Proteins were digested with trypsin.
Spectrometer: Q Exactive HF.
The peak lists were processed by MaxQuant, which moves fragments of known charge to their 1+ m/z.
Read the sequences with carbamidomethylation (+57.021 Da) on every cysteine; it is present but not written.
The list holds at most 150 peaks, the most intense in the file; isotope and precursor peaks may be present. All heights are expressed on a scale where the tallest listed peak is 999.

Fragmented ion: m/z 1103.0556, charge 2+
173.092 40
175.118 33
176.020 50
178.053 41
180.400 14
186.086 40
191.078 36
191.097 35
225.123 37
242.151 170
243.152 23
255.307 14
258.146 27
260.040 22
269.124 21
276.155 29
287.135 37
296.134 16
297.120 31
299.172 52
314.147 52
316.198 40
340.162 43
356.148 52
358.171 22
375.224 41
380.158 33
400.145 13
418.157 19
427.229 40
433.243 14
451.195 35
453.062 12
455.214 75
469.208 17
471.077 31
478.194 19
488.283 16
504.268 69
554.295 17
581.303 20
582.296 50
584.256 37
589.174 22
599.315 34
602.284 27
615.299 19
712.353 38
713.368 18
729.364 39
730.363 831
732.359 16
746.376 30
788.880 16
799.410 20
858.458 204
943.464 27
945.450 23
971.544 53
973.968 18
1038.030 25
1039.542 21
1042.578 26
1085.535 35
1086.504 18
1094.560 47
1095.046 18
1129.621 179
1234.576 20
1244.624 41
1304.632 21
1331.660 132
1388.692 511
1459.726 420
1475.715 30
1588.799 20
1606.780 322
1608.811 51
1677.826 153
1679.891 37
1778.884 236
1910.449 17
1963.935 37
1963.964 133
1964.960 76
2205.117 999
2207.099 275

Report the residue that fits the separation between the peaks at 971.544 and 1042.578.
Gap 71.034: alanine (A), residue mass 71.037.

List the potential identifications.
LQGQTAFAGSDSALKPEEVEK
Certainty: very strong, 99%
Could also be: none in contention

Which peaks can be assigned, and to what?
173.09  int(TA)
186.09  int(QG)
225.12  b2-NH3
242.15  b2
243.15  b2 iso1
258.15  y2-H2O
269.12  int(GQT-H2O)
276.16  y2
287.14  int(GQT)
299.17  b3
314.15  int(QGQ)
356.15  int(PEE)
358.17  int(GQTA)
375.22  y3
427.23  b4
455.21  int(PEEV)
504.27  y4
581.30  b6-H2O
584.26  int(PEEVE)
599.32  b6
615.30  y5-H2O
712.35  y6-H2O
729.36  b7-NH3
730.36  y6
746.38  b7
799.41  b8-H2O
858.46  y7
943.46  b10-H2O
971.54  y8
973.97  y19-NH3²⁺
1042.58  y9
1129.62  y10
1234.58  b13
1331.66  y12
1388.69  y13
1459.73  y14
1588.80  y15-H2O
1677.83  y16
1778.88  y17
1963.96  y19
1964.96  y19 iso1
2205.12  precursor

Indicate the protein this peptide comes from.
Phosphate-binding protein (pstS1, A0ABY3Z5U7), residues 100 to 120.

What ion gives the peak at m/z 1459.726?
The peak at m/z 1459.726 belongs to y14, i.e. the last 14 residues (AGSDSALKPEEVEK), charge 1+.